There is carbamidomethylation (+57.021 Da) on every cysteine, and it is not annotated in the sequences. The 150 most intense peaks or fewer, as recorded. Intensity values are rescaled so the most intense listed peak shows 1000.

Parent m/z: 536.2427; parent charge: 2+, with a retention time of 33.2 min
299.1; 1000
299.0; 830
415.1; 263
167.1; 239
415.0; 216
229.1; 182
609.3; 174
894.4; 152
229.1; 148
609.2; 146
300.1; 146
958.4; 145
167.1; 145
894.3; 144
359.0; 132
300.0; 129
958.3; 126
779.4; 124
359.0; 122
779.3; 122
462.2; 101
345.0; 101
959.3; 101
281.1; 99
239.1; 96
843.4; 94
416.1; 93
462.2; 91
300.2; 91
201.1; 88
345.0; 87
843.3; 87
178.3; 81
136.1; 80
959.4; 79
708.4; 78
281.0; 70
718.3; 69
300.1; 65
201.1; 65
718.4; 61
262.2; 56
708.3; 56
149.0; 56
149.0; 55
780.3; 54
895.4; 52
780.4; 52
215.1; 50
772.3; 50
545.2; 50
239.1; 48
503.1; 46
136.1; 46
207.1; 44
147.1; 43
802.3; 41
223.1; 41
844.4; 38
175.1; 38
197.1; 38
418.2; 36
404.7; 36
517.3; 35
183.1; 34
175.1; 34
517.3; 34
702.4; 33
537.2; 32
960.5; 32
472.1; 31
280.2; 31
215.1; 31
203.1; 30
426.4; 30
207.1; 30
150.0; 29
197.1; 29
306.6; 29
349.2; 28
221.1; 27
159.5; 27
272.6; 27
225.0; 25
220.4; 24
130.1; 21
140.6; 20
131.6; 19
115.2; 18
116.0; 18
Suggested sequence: IDAYM(ox)AQ(deam)SR
Est. probability: 90%
Elemental formula: C44H70N12O17S; Precursor error: +0.5 ppm; Matched intensity: 15%; Bonds covered: 7 of 8; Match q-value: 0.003; Protein match: Band 3 anion transport protein (SLC4A1, P02730); Protein positions: 296-304; Order not fixed by the main ion series: A6-Q7
Peaks accounted for:
- y1, 175.1
- y2, 262.2
- y4, 462.2
- y5, 609.3
- y6, 772.3
- y7, 843.4
- y8, 958.4
- b2, 229.1
- b3, 300.2
- a2, 201.1
- Imm-Y, 136.1
- y7 13C, 844.4
- y8 13C, 959.3

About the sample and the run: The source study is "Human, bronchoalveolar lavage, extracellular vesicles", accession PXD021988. Source organism: Homo sapiens. Conditions of this sample: material: bronchoalveolar lavage fluid; extract: large extracellular vesicles; clinical group: lung cancer. Proteins were subjected to digestion with trypsin. The experiment used Orbitrap Fusion Lumos as its mass spectrometer. Expect fragment mass errors of up to 0.5 m/z.